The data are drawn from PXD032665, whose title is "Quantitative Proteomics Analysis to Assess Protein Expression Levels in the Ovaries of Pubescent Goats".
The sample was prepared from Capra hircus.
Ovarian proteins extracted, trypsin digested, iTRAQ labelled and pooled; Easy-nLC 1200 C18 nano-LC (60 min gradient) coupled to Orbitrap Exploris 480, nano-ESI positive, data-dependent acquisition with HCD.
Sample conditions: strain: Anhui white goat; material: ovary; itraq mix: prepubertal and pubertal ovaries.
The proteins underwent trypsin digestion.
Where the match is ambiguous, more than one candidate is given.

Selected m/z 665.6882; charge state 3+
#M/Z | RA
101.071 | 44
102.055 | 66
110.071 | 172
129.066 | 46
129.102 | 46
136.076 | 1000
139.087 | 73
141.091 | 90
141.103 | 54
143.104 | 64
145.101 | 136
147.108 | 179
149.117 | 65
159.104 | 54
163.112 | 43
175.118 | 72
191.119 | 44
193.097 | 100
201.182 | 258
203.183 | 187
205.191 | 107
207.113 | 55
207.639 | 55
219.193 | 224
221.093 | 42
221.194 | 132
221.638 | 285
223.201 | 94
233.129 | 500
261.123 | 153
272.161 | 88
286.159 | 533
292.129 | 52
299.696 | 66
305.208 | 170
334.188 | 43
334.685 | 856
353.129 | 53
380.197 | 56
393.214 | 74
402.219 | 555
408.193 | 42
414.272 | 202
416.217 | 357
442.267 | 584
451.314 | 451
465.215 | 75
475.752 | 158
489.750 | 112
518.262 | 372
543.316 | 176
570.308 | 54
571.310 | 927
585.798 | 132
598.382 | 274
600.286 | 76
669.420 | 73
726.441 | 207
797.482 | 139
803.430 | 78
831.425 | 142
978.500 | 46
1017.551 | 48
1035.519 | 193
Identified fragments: y1 451.314; y2 598.382; y2²⁺ 299.696; y3 669.420; y4 726.441; y5 797.482; y7 1017.551; b1 442.267; b1²⁺ 221.638; b2 571.310; b2²⁺ 286.159; b3²⁺ 334.685; b4 831.425; b4²⁺ 416.217; b5 978.500; b5²⁺ 489.750; b6 1035.519; b6²⁺ 518.262; a1 414.272; a2 543.316; a4 803.430; internal AG-CO 101.071; internal AG 129.066; internal GY-CO 193.097; internal GY 221.093; internal PY-CO 233.129; internal PY 261.123; internal GYA 292.129; internal PYF 408.193; imm. E 102.055; imm. H 110.071; imm. Y 136.076; whole tag 305.208
Sequence: (+304.21)-HEPYFGYAGAFK(+304.21)
Certainty: 99%
Modifications: an iTRAQ 8-plex tag on the N-terminus and an iTRAQ 8-plex tag on K12
Chemical formula: C82[13C]14H135N21[15N]2O23
Theoretical neutral mass: 1994.0512 Da
Precursor error: -4.2 ppm
Matched intensity: 71%
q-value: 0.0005
Measured neutral mass: 1994.043 Da
Cleavage: one end was not made by the enzyme